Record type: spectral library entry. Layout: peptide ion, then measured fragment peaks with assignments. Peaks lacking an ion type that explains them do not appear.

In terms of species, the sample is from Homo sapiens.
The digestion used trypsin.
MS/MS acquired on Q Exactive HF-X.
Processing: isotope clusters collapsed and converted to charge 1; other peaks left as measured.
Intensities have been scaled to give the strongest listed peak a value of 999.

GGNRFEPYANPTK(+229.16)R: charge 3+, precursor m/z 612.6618
    112.087 170 "imm R-NH3"
    115.050 114 "b2"
    120.081 103 "imm F"
    136.076 154 "imm Y"
    158.093 103 "y1-NH3"
    175.119 755 "y1"
    229.094 87 "b3"
    230.171 999 "intact tag"
    332.161 81 "int PYA"
    365.743 112 "y4²⁺"
    368.168 170 "b4-NH3"
    379.683 162 "b7²⁺"
    385.194 226 "b4"
    616.399 86 "y3-NH3"
    633.311 259 "a6"
    661.307 746 "b6"
    713.452 544 "y4-NH3"
    730.477 132 "y4"
    827.493 174 "y5-NH3"
    844.519 141 "y5"
    921.423 132 "b8"
    1158.652 78 "y8-NH3"
    1704.905 79 "y12-NH3"
Posterior probability: 0.99